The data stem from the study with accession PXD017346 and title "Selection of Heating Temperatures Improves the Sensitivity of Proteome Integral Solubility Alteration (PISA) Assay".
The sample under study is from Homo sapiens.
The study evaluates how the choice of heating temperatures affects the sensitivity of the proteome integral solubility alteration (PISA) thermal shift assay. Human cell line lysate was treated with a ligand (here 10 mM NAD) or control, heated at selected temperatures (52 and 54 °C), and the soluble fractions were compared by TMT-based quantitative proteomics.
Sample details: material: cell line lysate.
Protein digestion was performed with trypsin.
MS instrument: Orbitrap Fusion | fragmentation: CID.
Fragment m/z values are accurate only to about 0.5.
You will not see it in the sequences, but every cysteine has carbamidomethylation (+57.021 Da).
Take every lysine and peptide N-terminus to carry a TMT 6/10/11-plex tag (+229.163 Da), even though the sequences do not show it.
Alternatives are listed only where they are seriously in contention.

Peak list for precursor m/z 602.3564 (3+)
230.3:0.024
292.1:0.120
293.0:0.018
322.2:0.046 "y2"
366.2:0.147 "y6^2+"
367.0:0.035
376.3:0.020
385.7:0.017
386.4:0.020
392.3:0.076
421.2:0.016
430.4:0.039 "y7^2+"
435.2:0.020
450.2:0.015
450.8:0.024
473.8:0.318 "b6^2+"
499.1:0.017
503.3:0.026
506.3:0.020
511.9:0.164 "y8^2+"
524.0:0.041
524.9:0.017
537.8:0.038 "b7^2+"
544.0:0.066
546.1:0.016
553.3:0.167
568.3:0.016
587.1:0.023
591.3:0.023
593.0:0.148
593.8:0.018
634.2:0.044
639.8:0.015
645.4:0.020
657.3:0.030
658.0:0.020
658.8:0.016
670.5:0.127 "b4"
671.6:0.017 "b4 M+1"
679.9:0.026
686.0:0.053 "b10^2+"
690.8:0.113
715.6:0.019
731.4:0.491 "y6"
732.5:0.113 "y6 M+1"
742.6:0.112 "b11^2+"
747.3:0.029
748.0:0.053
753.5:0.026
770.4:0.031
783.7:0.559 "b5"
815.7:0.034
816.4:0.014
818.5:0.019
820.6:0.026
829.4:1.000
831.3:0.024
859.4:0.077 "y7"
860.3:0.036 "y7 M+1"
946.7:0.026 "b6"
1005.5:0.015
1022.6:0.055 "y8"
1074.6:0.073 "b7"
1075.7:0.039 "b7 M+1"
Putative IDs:
  VLDIIYQPQAIFR (confidence 0.99)
Elemental formula: C83[13C]4H138N19[15N]O21
Order not shown by the fragments: V1-I4, P8-A10, F12-R13